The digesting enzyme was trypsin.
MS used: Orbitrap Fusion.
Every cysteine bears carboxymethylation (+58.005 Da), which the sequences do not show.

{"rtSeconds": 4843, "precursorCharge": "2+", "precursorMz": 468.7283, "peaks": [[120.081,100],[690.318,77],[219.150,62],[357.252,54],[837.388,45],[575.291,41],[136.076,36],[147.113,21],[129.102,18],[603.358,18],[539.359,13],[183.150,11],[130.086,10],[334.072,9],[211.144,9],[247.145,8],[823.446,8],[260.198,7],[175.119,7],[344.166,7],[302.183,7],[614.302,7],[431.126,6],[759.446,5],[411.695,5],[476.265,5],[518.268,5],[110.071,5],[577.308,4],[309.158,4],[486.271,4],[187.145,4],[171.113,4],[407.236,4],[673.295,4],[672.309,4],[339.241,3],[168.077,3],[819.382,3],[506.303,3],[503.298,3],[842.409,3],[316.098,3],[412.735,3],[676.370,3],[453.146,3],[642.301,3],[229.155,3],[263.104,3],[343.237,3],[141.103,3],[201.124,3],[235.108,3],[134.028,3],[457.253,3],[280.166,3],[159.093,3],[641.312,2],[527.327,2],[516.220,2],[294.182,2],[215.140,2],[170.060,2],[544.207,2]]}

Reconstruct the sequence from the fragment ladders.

Neutral mass 935.442 Da (precursor m/z 468.7283, 2+).

In the y series, reading runs from the C-terminus and begins at water plus a proton (19.018):
y1 147.113: +128.095 = K
y2 260.198: +113.085 = L/I
y3 357.252: +97.054 = P
y4 518.268: +161.016 = C(+58.01)
y5 575.291: +57.023 = G
y6 690.318: +115.027 = D
y7 837.388: +147.070 = F
Last y ion to whole peptide (MH+): 99.06 = V

It matches VFDGCPLK, which is 935.442 Da by calculation. The masses do not tell L from I, so that choice is not read from the ladders.

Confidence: 0.99
Peak annotations:
m/z 120.081: imm. F
m/z 129.102: y1-H2O
m/z 130.086: y1-NH3
m/z 147.113: y1
m/z 183.150: int(PL-CO)
m/z 211.144: int(PL)
m/z 219.150: a2
m/z 235.108: int(FD-CO)
m/z 247.145: b2
m/z 260.198: y2
m/z 263.104: int(FD)
m/z 316.098: int(GCP)
m/z 334.072: int(DGC)
m/z 339.241: y3-H2O
m/z 344.166: b3-H2O
m/z 357.252: y3
m/z 431.126: int(DGCP)
m/z 518.268: y4
m/z 575.291: y5
m/z 672.309: y6-H2O
m/z 673.295: y6-NH3
m/z 690.318: y6
m/z 819.382: y7-H2O
m/z 837.388: y7